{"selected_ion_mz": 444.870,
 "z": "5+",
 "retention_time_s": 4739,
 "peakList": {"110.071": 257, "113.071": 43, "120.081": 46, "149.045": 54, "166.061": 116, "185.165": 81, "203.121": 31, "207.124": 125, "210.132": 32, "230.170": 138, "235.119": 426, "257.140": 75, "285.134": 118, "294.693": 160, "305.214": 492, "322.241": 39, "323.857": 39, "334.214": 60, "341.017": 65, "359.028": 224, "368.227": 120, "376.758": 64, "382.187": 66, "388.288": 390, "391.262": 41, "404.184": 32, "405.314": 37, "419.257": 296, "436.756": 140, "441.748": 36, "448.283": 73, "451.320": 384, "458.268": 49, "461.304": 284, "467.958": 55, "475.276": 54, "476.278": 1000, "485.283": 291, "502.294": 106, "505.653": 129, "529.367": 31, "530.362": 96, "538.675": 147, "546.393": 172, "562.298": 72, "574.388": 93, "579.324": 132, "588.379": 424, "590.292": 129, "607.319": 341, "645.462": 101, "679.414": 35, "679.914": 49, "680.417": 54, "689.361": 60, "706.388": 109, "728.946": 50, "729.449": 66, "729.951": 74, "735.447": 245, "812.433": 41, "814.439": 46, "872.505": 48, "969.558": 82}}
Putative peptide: (+304.21)-NGMVLK(+304.21)PHFHK(+304.21) 0.99
Chemical formula: C84[13C]21H169N21[15N]6O22S
Calculated mass: 2219.3183 Da
Share of listed intensity explained: 72%
Protein match: Large ribosomal subunit protein eL13 (RPL13, P26373)
Protein positions: 6-16
Organism: Homo sapiens
Precursor neutral mass: 2219.314 Da
Labelled peaks: 110.07 = imm. H; 120.08 = imm. F; 207.12 = internal PH-28; 235.12 = internal PH; 257.14 = internal HF-28; 285.13 = internal HF; 294.69 = y2(2+); 305.21 = whole tag; 323.86 = y5(3+); 368.23 = y3(2+); 382.19 = internal PHF; 391.26 = a1; 419.26 = b1; 436.76 = y4(2+); 448.28 = a2; 451.32 = y1; 458.27 = b2-18; 467.96 = y6(3+); 476.28 = b2; 485.28 = y5(2+); 505.65 = y7(3+); 530.36 = internal K(+304.21)P; 538.68 = y8(3+); 546.39 = internal LK(+304.21); 579.32 = a3; 588.38 = y2; 590.29 = b3-17; 607.32 = b3; 645.46 = internal VLK(+304.21); 689.36 = b4-17; 706.39 = b4; 735.45 = y3; 872.51 = y4; 969.56 = y5

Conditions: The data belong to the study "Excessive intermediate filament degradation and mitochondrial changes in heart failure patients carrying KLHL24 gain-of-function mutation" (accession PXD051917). The sample was taken from Homo sapiens. The enzyme used for digestion was trypsin. Note that the data were acquired on Orbitrap Exploris 480 with HCD fragmentation.